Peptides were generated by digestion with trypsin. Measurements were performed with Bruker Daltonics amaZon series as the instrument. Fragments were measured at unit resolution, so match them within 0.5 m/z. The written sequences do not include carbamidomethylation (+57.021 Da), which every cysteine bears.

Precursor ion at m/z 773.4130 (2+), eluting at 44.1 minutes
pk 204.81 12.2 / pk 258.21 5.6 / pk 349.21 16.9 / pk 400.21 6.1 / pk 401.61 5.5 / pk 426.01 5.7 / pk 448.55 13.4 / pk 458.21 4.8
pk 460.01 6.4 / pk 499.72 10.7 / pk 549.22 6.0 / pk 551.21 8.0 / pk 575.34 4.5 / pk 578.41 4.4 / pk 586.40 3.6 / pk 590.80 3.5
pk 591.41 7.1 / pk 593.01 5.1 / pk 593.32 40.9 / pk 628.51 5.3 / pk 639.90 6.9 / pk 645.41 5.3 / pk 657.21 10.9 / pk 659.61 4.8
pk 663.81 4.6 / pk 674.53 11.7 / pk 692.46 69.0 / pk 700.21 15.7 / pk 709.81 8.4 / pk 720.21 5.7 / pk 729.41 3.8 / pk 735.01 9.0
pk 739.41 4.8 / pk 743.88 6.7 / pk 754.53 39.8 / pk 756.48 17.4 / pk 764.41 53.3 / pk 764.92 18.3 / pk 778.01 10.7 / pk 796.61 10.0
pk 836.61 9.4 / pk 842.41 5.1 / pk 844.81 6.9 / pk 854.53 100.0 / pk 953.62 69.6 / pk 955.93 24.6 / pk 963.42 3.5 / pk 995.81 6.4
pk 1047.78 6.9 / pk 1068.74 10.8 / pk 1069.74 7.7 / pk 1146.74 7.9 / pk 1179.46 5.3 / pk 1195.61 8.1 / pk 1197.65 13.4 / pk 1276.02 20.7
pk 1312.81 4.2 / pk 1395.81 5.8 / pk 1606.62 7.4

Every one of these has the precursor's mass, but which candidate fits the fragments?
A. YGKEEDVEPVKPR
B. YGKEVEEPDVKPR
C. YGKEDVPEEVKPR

(C)

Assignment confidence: 0.99
Interpreted peaks: {"349.21": "b3", "400.21": "y3", "575.34": "b5-H2O", "593.32": "b5", "628.51": "y5", "692.46": "b6", "739.41": "y6-H2O", "764.41": "parent-H2O++", "836.61": "y7-H2O", "854.53": "y7", "953.62": "y8", "1068.74": "y9", "1069.74": "y9 M+1", "1146.74": "b10", "1197.65": "y10"}